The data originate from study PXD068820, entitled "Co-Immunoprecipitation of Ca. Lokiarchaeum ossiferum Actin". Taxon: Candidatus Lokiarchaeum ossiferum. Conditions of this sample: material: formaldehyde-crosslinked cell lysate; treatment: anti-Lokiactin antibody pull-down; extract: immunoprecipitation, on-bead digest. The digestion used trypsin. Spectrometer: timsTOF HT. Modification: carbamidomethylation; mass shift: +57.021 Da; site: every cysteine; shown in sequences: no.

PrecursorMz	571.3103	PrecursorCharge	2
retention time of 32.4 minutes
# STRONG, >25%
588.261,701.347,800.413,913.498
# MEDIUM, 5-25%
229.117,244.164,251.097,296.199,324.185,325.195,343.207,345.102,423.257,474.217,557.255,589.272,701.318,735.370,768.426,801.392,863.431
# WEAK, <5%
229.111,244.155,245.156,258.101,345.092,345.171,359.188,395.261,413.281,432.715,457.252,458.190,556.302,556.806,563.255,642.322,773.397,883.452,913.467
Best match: EVIVINDDPK 99%
Modifications: none | Chemical formula: C50H84N12O18 | Share of listed intensity explained: 71% | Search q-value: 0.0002 | Neutral mass: 1140.606 Da | Order taken from the database: E1-V2, P9-K10
What each peak is:
229.117  b2
244.164  y2
345.102  NDD internal
359.188  y3
423.257  b4-H2O
457.252  y8²⁺
458.190  INDD internal
474.217  y4
588.261  y5
701.347  y6
800.413  y7
913.498  y8